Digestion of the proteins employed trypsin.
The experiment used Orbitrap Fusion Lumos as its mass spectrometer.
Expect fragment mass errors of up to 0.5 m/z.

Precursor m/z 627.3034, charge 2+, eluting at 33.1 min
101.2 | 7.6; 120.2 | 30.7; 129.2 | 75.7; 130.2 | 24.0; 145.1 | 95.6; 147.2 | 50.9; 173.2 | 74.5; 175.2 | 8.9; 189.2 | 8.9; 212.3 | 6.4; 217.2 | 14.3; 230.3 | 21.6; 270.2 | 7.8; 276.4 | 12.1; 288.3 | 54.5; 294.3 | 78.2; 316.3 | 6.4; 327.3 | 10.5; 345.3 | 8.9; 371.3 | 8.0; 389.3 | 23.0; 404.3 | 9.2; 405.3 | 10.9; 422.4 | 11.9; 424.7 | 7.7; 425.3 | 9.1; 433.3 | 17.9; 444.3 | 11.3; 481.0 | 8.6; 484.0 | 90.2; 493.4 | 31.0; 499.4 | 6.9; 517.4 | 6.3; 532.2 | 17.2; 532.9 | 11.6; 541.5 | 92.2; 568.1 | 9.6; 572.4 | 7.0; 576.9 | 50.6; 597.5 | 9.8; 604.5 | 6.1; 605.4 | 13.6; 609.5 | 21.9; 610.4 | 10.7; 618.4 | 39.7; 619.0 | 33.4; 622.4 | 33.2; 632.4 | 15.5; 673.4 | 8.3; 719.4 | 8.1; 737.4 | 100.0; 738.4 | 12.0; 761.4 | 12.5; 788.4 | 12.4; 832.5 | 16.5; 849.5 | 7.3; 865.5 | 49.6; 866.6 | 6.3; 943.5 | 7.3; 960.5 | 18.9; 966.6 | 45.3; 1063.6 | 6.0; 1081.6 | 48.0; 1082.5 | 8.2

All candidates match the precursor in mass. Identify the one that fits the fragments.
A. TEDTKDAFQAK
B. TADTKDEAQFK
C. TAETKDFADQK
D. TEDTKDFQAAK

Final answer: B, TADTKDEAQFK. Per candidate, the matched b and y ions number 7 for A, 23 for B, 5 for C and 5 for D.

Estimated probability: 99%
What each peak is: 737.4 y6; 145.1 a2; 541.5 y9^2; 484.0 y8^2; 294.3 y2; 129.2 y1-18; 173.2 b2; 288.3 b3; 147.2 y1; 576.9 y10^2; 865.5 y7; 1081.6 y9; 966.6 y8; 618.4 prec-18^2; 622.4 y5; 493.4 y4; 120.2 F immonium; 389.3 b4; 960.5 b9; 433.3 y7^2; 832.5 b8; 632.4 b6; 605.4 y5-17; 761.4 b7; 738.4 y6+i; 422.4 y3; 405.3 y3-17; 568.1 y10-18^2; 404.3 y3-18; 481.0 b9^2; 1082.5 y9+i; 719.4 y6-18; 371.3 b4-18; 270.2 b3-18; 943.5 b9-17; 499.4 b5-18; 866.6 y7+i; 517.4 b5; 1063.6 y9-18